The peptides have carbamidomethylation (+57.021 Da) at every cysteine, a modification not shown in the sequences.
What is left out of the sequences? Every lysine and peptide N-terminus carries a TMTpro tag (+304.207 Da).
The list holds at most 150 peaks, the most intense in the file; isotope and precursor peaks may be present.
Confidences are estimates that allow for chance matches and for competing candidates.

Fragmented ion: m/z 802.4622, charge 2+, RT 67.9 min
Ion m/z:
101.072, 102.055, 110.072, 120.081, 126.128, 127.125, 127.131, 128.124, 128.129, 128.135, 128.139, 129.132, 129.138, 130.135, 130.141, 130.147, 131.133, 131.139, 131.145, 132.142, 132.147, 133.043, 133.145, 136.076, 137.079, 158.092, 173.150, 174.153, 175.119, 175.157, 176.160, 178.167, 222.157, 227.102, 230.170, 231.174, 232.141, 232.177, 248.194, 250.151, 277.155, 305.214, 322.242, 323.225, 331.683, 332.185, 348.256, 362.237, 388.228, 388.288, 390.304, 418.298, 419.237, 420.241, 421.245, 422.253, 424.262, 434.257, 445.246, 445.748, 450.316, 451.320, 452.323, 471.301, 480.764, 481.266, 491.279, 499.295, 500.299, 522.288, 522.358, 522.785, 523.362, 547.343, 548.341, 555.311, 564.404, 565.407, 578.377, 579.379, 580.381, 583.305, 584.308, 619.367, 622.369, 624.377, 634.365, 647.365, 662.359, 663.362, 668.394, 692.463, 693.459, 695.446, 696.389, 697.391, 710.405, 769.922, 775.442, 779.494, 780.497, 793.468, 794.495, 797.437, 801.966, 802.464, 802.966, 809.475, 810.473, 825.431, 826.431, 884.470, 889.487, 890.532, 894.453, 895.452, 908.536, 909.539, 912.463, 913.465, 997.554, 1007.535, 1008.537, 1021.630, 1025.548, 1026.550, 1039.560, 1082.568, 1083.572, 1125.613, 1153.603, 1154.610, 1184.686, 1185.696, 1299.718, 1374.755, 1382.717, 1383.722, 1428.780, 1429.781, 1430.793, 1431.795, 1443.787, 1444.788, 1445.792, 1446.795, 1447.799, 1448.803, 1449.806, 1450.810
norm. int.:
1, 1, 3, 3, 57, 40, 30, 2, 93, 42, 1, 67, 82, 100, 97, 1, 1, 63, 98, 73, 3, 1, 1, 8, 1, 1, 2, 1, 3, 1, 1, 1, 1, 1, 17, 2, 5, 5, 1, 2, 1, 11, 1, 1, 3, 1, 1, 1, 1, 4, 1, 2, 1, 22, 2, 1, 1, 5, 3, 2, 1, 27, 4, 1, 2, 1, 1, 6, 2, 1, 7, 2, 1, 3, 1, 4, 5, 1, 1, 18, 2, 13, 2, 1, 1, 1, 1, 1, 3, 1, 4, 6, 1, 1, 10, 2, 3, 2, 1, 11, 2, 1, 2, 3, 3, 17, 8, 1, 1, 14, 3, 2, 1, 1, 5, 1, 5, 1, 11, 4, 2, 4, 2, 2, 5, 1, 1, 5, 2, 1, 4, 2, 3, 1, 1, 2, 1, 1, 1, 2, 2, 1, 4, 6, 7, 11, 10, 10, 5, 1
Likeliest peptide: DYLESLGAK, probability 99%
Mods: only the fixed ones
Molecular formula: C60[13C]14H120N12[15N]4O22
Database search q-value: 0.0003
Protein match: FAM10 family protein At4g22670 (At4g22670, Q93YR3)
Organism: Arabidopsis thaliana
Fragment matches:
102.055  immonium E
126.128  tag reporter
127.125  tag reporter
127.131  tag reporter
128.124  tag reporter
128.129  tag reporter
128.135  tag reporter
128.139  tag reporter
129.132  tag reporter
129.138  tag reporter
130.135  tag reporter
130.141  tag reporter
130.147  tag reporter
131.133  tag reporter
131.139  tag reporter
131.145  tag reporter
132.142  tag reporter
132.147  tag reporter
133.145  tag reporter
136.076  immonium Y
137.079  immonium Y isotope
277.155  int YL
305.214  tag ion
420.241  b1
421.245  b1 isotope
451.320  y1
452.323  y1 isotope
522.358  y2
523.362  y2 isotope
555.311  a2
579.379  y3
580.381  y3 isotope
583.305  b2
584.308  b2 isotope
668.394  a3
692.463  y4
696.389  b3
697.391  b3 isotope
779.494  y5
780.497  y5 isotope
797.437  a4
802.464  p++
802.966  p++ isotope
825.431  b4
826.431  b4 isotope
884.470  a5
890.532  y6-H2O
894.453  b5-H2O
895.452  b5-H2O isotope
908.536  y6
909.539  y6 isotope
912.463  b5
913.465  b5 isotope
997.554  a6
1007.535  b6-H2O
1008.537  b6-H2O isotope
1021.630  y7
1025.548  b6
1026.550  b6 isotope
1082.568  b7
1083.572  b7 isotope
1125.613  a8
1153.603  b8
1154.610  b8 isotope
1184.686  y8
1185.696  y8 isotope
Likely interfering peptide: EIYVTELK, charge 2, m/z 801.98; its peaks: b2 547.343, y2 564.404, b3 710.405, y4 794.495, b4 809.475, b6 1039.560

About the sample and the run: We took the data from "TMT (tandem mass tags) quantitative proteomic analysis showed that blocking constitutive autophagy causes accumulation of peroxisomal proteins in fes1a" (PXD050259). The sample was obtained from Arabidopsis thaliana. The sample: material: seedlings; medium: MS solid medium. Proteolysis: trypsin. Spectra were acquired by HCD fragmentation; the instrument was Q Exactive HF.